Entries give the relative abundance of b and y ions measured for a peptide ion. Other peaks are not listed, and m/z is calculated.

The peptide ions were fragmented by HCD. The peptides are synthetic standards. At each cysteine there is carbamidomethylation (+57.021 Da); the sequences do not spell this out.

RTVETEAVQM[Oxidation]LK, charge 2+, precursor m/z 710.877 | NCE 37
147.1128 ... 4099 <y1>
258.1561 ... 200 <b2>
260.1969 ... 2400 <y2>
358.6823 ... 700 <b6++>
394.2009 ... 1899 <b7++>
407.2323 ... 1100 <y3>
443.7351 ... 900 <b8++>
486.2671 ... 1100 <b4>
507.7644 ... 300 <b9++>
535.2908 ... 400 <y4>
581.2820 ... 400 <b10++>
587.3148 ... 800 <b5>
716.3574 ... 5200 <b6>
787.3945 ... 10000 <b7>
886.4629 ... 8101 <b8>
1014.5214 ... 5801 <b9>
1161.5569 ... 1100 <b10>
1274.6409 ... 400 <b11>

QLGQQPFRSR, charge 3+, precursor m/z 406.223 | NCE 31
175.1190 ... 600 <y1>
262.1510 ... 400 <y2>
299.1714 ... 400 <b3>
331.6903 ... 2700 <y5++>
395.7196 ... 1100 <y6++>
459.7488 ... 400 <y7++>
488.2596 ... 10000 <y8++>
544.8016 ... 1300 <y9++>
662.3733 ... 600 <y5>

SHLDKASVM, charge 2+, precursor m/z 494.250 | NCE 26
150.0583 ... 2700 <y1>
225.0982 ... 10000 <b2>
249.1267 ... 600 <y2>
338.1823 ... 2000 <b3>
370.1903 ... 700 <b7++>
419.7245 ... 3999 <b8++>
450.7340 ... 2800 <y8++>
453.2092 ... 500 <b4>
650.3178 ... 2600 <y6>
652.3413 ... 700 <b6>
739.3734 ... 1300 <b7>
763.4019 ... 8501 <y7>
838.4418 ... 1600 <b8>

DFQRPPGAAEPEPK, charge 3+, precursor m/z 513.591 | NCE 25
235.6341 ... 100 <y4++>
244.1656 ... 900 <y2>
263.1026 ... 1200 <b2>
274.1348 ... 100 <b4++>
322.6612 ... 200 <b5++>
335.6740 ... 100 <y6++>
371.1876 ... 100 <b6++>
391.1612 ... 200 <b3>
435.2169 ... 300 <b8++>
470.2609 ... 1400 <y4>
470.7354 ... 200 <b9++>
496.7560 ... 800 <y10++>
535.2567 ... 200 <b10++>
547.2623 ... 500 <b4>
574.8066 ... 3301 <y11++>
599.3035 ... 300 <y5>
638.8359 ... 10000 <y12++>
670.3406 ... 500 <y6>
741.3679 ... 100 <b6>
798.3893 ... 400 <b7>
869.4265 ... 200 <b8>
940.4636 ... 100 <b9>

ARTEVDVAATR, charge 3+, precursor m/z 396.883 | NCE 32
175.1190 ... 2100 <y1>
228.1455 ... 500 <b2>
276.1666 ... 1400 <y2>
329.1932 ... 600 <b3>
336.6692 ... 100 <b6++>
347.2037 ... 4900 <y3>
418.2408 ... 8599 <y4>
458.2358 ... 4600 <b4>
517.3093 ... 1600 <y5>
557.3042 ... 1400 <b5>
559.3016 ... 200 <y10++>
632.3362 ... 1000 <y6>
672.3311 ... 10000 <b6>
771.3995 ... 800 <b7>
842.4366 ... 100 <b8>

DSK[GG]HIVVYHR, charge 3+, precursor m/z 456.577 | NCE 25
175.1190 ... 1100 <y1>
203.0663 ... 700 <b2>
238.1242 ... 900 <y3++>
287.6584 ... 1100 <y4++>
291.6352 ... 500 <b4++>
312.1779 ... 1600 <y2>
337.1927 ... 1000 <y5++>
348.1772 ... 1200 <b5++>
393.7347 ... 1000 <y6++>
397.7114 ... 2400 <b6++>
447.2456 ... 1000 <b7++>
462.2641 ... 1700 <y7++>
475.2412 ... 6499 <y3>
528.7773 ... 400 <b8++>
574.3096 ... 10000 <y4>
582.2631 ... 2000 <b4>
583.3331 ... 3000 <y8++>
626.8491 ... 1200 <y9++>
673.3780 ... 5298 <y5>
695.3471 ... 1500 <b5>
786.4621 ... 1100 <y6>
794.4155 ... 900 <b6>
893.4839 ... 400 <b7>
923.5210 ... 400 <y7>

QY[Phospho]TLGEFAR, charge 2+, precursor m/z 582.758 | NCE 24
175.1190 ... 700 <y1>
246.1561 ... 1300 <y2>
372.0955 ... 1400 <b2>
393.2245 ... 5400 <y3>
473.1432 ... 600 <b3>
522.2671 ... 1500 <y4>
579.2885 ... 10000 <y5>
586.2272 ... 500 <b4>
692.3726 ... 2500 <y6>
772.2913 ... 200 <b6>
793.4203 ... 3501 <y7>
1036.4500 ... 600 <y8>